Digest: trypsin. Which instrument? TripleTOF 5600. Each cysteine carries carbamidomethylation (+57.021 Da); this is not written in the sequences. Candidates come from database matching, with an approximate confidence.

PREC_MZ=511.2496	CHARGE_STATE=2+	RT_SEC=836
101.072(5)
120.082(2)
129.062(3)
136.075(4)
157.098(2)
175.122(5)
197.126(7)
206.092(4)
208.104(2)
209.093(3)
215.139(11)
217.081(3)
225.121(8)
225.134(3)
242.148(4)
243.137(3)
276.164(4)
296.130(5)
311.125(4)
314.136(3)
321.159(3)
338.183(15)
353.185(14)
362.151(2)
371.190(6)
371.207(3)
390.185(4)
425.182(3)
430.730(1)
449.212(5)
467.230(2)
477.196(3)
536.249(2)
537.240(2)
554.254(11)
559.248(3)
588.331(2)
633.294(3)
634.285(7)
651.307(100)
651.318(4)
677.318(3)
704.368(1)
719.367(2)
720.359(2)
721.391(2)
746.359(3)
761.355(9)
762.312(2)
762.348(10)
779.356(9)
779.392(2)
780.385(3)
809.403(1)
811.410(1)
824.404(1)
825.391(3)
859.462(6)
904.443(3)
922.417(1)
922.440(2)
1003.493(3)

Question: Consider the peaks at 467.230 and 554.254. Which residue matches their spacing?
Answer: The gap is 87.024, which matches serine (S), residue mass 87.032.

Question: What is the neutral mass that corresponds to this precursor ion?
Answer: Mass (neutral) 1020.485 Da, computed as (m/z − 1.00728) × 2.

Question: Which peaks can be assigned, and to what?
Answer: [(175.122, "y1"), (338.183, "y2"), (467.230, "y3"), (554.254, "y4"), (651.307, "y5"), (779.356, "y6"), (390.185, "y6^2+"), (243.137, "b2"), (371.190, "b3"), (321.159, "y2-NH3"), (449.212, "y3-H2O"), (536.249, "y4-H2O"), (537.240, "y4-NH3"), (633.294, "y5-H2O"), (634.285, "y5-NH3"), (761.355, "y6-H2O"), (762.348, "y6-NH3"), (225.121, "b2-H2O"), (353.185, "b3-H2O"), (215.139, "a2"), (217.081, "internal-SE"), (242.148, "internal-LQ"), (314.136, "internal-PSE"), (477.196, "internal-PSEY"), (101.072, "immonium Q"), (136.075, "immonium Y")]

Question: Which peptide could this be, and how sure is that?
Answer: ELQPSEYR
Reliability: 0.99

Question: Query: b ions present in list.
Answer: b2 and b3.

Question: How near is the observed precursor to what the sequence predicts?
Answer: Since the calculated m/z is 511.2511, the error works out to -2.9 ppm.